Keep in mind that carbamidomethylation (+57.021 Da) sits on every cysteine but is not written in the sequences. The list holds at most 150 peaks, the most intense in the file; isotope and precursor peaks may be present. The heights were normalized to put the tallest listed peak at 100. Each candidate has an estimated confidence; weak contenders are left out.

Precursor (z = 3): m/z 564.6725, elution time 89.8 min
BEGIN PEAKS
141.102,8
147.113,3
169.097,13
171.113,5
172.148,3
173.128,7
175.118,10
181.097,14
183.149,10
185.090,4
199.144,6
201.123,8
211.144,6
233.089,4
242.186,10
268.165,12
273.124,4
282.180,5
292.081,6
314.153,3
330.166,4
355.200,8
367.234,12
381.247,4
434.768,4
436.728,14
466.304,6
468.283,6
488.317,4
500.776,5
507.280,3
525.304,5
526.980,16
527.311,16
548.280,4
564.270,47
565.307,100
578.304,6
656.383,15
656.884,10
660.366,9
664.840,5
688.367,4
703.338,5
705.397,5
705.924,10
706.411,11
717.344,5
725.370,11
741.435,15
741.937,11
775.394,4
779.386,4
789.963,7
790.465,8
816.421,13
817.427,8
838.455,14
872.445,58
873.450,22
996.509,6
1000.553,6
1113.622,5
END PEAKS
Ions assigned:
| m/z | ion |
|---|---|
| 175.118 | y1 |
| 488.317 | y4 |
| 660.366 | y6 |
| 775.394 | y7 |
| 872.445 | y8 |
| 436.728 | y8++ |
| 1000.553 | y9 |
| 500.776 | y9++ |
| 1113.622 | y10 |
| 656.383 | y12++ |
| 705.924 | y13++ |
| 741.435 | y14++ |
| 789.963 | y15++ |
| 526.980 | y15+++ |
| 211.144 | b2 |
| 282.180 | b3 |
| 381.247 | b4 |
| 183.149 | a2 |
| 141.102 | PA-CO internal |
| 169.097 | PA internal |
| 171.113 | AV internal |
| 199.144 | VV internal |
| 242.186 | LK internal |
| 268.165 | PAV internal |
| 367.234 | PAVV internal |
| 466.304 | PAVVV internal |
| 527.311 | y15+++ isotope |
| 656.884 | y12++ isotope |
| 741.937 | y14++ isotope |
| 790.465 | y15++ isotope |
| 873.450 | y8 isotope |
Hits:
1. LPAVVVLKPDGDVLTR, 99%
Modified residues: none
Elemental formula: C77H134N20O22
Calculated monoisotopic mass: 1690.9982 Da
Mass error: -1.5 ppm
Matched intensity: 51%
Measured neutral mass: 1690.996 Da

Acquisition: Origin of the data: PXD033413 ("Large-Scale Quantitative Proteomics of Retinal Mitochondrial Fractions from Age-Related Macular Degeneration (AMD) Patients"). The analysed material came from Homo sapiens. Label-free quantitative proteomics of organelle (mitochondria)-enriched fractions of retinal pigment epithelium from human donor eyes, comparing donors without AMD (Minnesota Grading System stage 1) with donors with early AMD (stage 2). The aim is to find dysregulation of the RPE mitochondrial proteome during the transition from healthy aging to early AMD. Sample conditions: material: retinal pigment epithelium, organelle-enriched fraction; clinical group: early AMD (Minnesota Grading System stage 2). The proteins had been digested by trypsin. Mass spectrometer used: Orbitrap Fusion Lumos.